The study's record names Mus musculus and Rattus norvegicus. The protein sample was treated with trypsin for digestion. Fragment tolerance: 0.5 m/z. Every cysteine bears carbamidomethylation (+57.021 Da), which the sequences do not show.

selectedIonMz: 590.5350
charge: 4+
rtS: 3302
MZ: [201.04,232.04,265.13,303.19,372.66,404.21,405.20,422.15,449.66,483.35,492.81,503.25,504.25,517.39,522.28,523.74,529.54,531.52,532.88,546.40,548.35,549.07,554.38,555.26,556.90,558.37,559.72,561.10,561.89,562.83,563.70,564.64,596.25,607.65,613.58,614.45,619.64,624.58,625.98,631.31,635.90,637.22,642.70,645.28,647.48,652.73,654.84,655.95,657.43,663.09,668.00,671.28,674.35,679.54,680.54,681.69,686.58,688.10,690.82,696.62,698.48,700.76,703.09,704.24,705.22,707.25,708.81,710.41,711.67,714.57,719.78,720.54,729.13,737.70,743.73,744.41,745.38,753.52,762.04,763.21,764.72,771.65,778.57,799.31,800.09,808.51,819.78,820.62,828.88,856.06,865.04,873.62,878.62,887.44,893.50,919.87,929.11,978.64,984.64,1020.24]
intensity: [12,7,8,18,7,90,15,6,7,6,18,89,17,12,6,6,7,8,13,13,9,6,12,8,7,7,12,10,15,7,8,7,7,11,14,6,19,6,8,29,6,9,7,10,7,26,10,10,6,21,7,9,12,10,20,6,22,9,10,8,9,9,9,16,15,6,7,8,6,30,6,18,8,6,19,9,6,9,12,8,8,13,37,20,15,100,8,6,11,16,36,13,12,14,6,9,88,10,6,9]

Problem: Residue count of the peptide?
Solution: A total of 20 residues.

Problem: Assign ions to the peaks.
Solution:
232.04,y2
303.19,y3
404.21,y4
503.25,y5
631.31,y6
744.41,y7
873.62,y8
647.48,y11 2+
762.04,y13 2+
201.04,b2
674.35,b6
679.54,b11 2+
743.73,b12 2+
808.51,b13 2+
865.04,b14 2+
929.11,b15 2+
978.64,b16 2+
405.20,y4 M+1
504.25,y5 M+1

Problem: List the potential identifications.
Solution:
#1 AEAESWYQTKYEELQVTAGR | 0.99